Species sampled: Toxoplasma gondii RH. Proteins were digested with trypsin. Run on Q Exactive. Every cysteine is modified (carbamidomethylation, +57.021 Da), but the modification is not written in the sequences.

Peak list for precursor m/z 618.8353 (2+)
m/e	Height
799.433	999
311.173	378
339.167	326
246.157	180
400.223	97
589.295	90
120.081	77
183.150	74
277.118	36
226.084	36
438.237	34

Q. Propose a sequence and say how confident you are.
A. (pyro)-QNIVPIVEDAR (near certain)

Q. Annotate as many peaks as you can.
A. 246.157 = y2; 589.295 = y5; 799.433 = y7; 400.223 = y7²⁺; 226.084 = b2; 339.167 = b3; 438.237 = b4; 311.173 = a3